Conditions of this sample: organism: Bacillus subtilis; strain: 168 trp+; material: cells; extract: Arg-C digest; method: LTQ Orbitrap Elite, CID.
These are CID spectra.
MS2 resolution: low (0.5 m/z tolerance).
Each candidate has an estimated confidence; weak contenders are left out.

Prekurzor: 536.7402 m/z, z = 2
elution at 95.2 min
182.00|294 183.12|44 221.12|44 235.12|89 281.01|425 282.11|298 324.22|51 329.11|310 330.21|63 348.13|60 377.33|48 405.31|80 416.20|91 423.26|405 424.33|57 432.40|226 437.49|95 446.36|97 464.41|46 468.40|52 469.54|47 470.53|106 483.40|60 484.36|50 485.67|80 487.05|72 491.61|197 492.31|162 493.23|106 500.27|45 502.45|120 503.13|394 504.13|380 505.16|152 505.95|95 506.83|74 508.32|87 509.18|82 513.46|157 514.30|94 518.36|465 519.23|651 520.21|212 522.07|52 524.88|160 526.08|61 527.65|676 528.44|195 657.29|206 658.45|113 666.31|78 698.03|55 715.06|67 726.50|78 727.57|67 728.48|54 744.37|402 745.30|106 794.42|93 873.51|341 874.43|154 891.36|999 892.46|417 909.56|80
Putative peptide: YDQHLSFY - 99%
Modified residues: none
Precursor error: -0.3 ppm
Bonds covered: 5 of 7
Precursor neutral mass: 1071.466 Da
Specificity: one end was not made by the enzyme
Residues whose order the peaks leave open: Y1-D2, H4-L5
Peak labels: y1 182.00, y2 329.11, y3 416.20, b7^2 or y7-H2O^2 446.36, precursor-H2O^2 527.65, b5 657.29, b5 isotope 658.45, y5 666.31, b6 744.37, b6 isotope 745.30, y6 794.42, b7 891.36, b7 isotope 892.46